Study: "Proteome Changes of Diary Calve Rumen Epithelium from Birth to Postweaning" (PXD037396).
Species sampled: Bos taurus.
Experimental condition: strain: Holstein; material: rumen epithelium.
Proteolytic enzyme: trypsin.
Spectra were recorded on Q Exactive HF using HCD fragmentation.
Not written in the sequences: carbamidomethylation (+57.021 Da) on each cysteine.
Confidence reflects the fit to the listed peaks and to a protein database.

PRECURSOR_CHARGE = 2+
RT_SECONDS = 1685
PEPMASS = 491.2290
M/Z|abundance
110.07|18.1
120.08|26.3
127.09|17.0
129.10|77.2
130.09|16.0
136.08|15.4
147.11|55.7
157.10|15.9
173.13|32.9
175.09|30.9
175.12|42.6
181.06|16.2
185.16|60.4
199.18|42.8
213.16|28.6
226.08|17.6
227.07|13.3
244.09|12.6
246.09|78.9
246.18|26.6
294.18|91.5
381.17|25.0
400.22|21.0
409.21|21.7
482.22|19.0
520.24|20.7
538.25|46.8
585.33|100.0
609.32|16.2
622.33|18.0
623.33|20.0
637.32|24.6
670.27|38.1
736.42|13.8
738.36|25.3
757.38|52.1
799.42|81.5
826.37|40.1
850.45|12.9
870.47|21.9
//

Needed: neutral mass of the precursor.
Mass (neutral) 980.443 Da, computed as (m/z − 1.00728) × 2.

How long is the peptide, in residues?
8 residues in total.

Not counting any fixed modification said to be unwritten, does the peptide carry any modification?
No modification to report.

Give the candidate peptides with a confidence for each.
QDTVEDFK (very high)

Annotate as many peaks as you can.
m/z 120.08: F immonium
m/z 129.10: y1-H2O+
m/z 130.09: y1-NH3+
m/z 147.11: y1+
m/z 226.08: b2-H2O+
m/z 227.07: b2-NH3+
m/z 244.09: b2+
m/z 294.18: y2+
m/z 409.21: y3+
m/z 482.22: prec-H2O++
m/z 520.24: y4-H2O+
m/z 538.25: y4+
m/z 637.32: y5+
m/z 670.27: b6-H2O+
m/z 738.36: y6+

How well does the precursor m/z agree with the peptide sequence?
The theoretical m/z is 491.2298, which gives an error of -1.7 ppm.